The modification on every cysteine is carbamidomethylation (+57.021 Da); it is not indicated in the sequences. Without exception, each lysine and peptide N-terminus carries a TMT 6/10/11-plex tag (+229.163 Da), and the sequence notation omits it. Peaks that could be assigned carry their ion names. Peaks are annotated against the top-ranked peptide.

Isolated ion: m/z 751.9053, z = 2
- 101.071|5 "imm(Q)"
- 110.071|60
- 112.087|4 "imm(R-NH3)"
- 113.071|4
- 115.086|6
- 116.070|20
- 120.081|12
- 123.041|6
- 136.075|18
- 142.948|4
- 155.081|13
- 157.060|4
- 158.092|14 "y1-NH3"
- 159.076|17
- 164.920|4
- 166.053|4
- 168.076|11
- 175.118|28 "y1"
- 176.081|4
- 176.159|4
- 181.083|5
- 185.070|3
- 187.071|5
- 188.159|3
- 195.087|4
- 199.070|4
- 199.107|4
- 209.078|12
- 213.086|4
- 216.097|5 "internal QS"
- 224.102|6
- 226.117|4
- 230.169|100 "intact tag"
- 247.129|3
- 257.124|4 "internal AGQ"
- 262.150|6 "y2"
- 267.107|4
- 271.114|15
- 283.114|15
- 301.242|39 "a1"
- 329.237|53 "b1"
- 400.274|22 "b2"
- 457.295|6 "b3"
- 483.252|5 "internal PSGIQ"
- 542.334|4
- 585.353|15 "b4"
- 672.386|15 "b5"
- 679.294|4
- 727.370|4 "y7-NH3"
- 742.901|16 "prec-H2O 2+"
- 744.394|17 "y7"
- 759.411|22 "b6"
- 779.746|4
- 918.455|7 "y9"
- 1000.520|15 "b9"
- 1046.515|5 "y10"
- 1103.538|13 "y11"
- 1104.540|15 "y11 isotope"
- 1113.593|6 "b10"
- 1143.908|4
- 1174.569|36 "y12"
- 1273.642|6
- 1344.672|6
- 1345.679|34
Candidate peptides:
  VAGQSSPSGIQSR	0.99
Chemical formula: C59[13C]4H108N19[15N]O22
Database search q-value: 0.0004
Protein match: FYN-binding protein 1 (Fyb1, O35601)
Location: 23-35
Species: Mus musculus
Neutral mass: 1501.796 Da
Residues whose order the peaks leave open: P7-G9

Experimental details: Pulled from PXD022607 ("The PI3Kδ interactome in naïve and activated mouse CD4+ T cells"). Species of origin: Mus musculus. The digesting enzyme was trypsin. Spectra from Q Exactive Plus, fragmentation method HCD.